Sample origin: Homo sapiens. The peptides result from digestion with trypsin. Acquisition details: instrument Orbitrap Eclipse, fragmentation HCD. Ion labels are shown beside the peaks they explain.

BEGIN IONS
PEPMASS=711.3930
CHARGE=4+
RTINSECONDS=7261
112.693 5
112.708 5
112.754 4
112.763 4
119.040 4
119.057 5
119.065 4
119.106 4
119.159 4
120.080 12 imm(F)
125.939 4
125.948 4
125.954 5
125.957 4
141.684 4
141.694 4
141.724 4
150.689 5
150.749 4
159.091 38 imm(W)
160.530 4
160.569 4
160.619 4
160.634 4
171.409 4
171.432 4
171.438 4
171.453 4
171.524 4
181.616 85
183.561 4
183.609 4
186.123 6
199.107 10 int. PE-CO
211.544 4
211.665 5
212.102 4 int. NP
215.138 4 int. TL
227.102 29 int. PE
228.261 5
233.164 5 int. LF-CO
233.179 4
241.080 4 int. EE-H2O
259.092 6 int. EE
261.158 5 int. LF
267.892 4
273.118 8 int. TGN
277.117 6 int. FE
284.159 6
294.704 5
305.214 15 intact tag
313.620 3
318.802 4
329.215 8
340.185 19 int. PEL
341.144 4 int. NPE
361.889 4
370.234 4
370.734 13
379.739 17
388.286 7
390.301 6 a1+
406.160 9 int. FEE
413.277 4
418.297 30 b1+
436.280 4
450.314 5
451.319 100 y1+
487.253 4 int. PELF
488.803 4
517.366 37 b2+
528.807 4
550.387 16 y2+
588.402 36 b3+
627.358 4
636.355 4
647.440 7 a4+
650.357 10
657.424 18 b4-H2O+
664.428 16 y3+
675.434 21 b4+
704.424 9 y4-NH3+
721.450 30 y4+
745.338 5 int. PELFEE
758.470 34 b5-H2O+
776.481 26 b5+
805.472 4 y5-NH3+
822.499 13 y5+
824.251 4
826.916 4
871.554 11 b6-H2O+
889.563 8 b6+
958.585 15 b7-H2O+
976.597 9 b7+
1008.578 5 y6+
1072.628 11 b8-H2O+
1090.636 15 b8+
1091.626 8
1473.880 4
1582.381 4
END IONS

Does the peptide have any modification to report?
The answer is yes: a TMTpro tag on the N-terminus and a TMTpro tag on K20.

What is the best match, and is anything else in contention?
* [TMTpro]-IVASTLSNPELFEEWTGNVK[TMTpro], high